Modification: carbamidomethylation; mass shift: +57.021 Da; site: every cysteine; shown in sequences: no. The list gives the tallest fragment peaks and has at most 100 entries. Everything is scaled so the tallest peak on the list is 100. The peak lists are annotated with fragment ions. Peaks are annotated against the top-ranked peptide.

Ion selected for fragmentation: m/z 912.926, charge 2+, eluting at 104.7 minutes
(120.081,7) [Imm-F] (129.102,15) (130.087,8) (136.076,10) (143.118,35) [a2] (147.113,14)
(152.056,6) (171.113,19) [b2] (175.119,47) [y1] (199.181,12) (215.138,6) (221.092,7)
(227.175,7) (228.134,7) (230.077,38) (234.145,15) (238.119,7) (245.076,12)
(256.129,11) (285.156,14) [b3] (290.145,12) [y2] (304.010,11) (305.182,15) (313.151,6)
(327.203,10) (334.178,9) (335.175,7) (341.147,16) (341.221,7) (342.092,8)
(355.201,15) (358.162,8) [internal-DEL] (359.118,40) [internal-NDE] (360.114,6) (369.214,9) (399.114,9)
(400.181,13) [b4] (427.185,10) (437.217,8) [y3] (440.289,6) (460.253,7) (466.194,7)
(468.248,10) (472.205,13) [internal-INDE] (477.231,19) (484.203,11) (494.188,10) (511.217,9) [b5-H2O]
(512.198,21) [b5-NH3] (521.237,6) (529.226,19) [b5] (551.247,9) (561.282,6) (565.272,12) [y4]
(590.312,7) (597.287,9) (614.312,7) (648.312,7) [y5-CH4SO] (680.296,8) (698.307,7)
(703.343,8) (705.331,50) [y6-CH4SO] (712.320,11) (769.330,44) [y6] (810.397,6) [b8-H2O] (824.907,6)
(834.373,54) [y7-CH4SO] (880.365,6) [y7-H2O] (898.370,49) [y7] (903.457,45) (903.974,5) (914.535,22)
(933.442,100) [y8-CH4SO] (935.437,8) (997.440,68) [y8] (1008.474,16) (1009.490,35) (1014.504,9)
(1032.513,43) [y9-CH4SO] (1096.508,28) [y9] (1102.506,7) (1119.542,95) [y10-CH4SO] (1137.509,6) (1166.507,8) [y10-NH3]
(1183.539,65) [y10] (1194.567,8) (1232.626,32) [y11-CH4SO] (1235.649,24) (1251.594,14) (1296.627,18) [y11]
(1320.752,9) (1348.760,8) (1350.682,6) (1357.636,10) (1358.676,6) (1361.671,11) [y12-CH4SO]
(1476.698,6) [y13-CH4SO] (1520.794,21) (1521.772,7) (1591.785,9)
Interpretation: GINDELSVVEGM[+15.9949]QFDR, probability 99%
Formula: C76H121N21O29S
Calculated mass: 1823.8360 Da
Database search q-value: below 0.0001
Observed mass: 1823.837 Da
Probably co-isolated: YFRPTEVDLLIGDASK/2 at m/z 912.48, with y1 147.11, y2 234.15, y3 305.18, y5 477.23, y6 590.31, b8 1008.47

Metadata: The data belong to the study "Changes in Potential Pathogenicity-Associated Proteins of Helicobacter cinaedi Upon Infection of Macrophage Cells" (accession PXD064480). The sample under study is from Helicobacter cinaedi CCUG 18818 = ATCC BAA-847. The proteins were cleaved with trypsin. MS/MS acquired on Q Exactive HF.